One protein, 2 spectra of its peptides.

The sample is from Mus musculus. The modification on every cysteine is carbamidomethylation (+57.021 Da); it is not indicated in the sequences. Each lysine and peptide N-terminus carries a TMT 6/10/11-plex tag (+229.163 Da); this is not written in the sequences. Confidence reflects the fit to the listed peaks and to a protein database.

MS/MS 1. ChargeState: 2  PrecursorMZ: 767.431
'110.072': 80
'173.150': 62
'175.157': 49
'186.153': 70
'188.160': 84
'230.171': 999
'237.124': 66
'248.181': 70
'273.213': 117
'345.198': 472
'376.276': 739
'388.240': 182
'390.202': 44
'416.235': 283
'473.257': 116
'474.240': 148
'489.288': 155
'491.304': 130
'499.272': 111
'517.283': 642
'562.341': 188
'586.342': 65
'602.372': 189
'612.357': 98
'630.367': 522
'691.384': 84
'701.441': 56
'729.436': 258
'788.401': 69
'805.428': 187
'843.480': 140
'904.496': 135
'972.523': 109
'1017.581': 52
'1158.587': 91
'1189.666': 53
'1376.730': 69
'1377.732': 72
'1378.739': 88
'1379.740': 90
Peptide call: N[Deamidated]ATLVNEADK (prob. 99%)
Explained peaks: 230.17 = tag ion; 376.28 = y1; 517.28 = b3; 630.37 = b4; 345.20 = b1; 416.24 = b2; 729.44 = b5; 602.37 = a4; 562.34 = y3; 805.43 = y5; 388.24 = a2; 489.29 = a3; 843.48 = b6; 904.50 = y6; 491.30 = y2; 499.27 = b3-H2O; 972.52 = b7; 612.36 = b4-H2O; 1158.59 = b9; 691.38 = y4; 788.40 = y5-NH3; 701.44 = a5; 1189.67 = y9; 1017.58 = y7

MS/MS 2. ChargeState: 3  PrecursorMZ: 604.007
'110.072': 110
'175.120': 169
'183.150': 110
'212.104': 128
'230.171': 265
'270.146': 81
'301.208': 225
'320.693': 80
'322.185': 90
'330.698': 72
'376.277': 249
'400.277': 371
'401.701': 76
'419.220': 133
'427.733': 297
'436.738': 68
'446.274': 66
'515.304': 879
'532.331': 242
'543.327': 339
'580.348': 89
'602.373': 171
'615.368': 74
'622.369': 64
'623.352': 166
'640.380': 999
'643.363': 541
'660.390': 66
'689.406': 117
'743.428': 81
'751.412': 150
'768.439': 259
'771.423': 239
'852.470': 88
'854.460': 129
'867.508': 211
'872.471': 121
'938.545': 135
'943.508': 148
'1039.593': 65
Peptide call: AVN[Deamidated]QQTAVQPPATVR (prob. 98%)
Explained peaks: 640.38 = y6; 515.30 = b3; 643.36 = b4; 400.28 = b2; 543.33 = y5; 230.17 = tag ion; 768.44 = y7; 771.42 = b5; 301.21 = b1; 867.51 = y8; 175.12 = y1; 623.35 = y6-NH3; 751.41 = y7-NH3; 943.51 = b7; 938.55 = y9; 854.46 = b6-H2O; 872.47 = b6; 270.15 = PAT internal; 743.43 = a5; 320.69 = y6^2+; 615.37 = a4; 446.27 = y4; 1039.59 = y10; 622.37 = y6-H2O

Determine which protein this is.
Aminopeptidase N (Anpep, P97449).

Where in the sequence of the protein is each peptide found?
AVNQQTAVQPPATVR (523-537), NATLVNEADK (817-826).

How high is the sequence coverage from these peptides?
25 of 966 residues; coverage 3%.